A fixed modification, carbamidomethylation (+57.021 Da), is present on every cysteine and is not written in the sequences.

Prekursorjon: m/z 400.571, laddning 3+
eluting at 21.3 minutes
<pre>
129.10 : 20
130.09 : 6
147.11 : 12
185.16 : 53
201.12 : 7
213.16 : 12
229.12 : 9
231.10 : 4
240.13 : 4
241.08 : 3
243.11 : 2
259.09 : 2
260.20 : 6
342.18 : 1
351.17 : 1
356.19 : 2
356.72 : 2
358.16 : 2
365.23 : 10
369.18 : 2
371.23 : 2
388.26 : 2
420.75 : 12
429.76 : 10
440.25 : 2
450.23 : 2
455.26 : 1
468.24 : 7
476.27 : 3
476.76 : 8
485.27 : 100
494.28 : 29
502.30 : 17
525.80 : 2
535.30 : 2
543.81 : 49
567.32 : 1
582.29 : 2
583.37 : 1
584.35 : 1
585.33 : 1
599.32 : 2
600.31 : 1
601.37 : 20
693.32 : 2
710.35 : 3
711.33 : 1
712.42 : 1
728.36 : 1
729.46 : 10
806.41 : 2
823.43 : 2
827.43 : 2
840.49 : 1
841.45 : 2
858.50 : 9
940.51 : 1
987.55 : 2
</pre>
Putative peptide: LVEEKVNQLK [secure]
Modifications: none
Elemental formula: C53H94N14O17
Observed mass: 1198.691 Da
Stretches of unproven order: none
Ions assigned: y1-H2O = 129.10, y1-NH3 = 130.09, y1 = 147.11, a2 = 185.16, int(VE-CO) = 201.12, b2 = 213.16, int(VE) = 229.12, int(EE-CO) = 231.10, int(EE-H2O) = 241.08, int(NQ) = 243.11, int(EE) = 259.09, y2 = 260.20, int(VNQ) = 342.18, int(NQL) = 356.19, y6-NH3++ = 356.72, int(VEE) = 358.16, y6++ = 365.23, y3-NH3 = 371.23, y3 = 388.26, y7-H2O++ = 420.75, y7++ = 429.76, int(VNQL) = 455.26, y4-NH3 = 485.27, y8++ = 494.28, y4 = 502.30, y9++ = 543.81, y5 = 601.37, y6 = 729.46, y7-H2O = 840.49, y7 = 858.50, b8 = 940.51, y8 = 987.55

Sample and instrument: Recorded for this sample: run type: standard. MS/MS fragmentation: HCD. Origin: chemical peptide synthesis.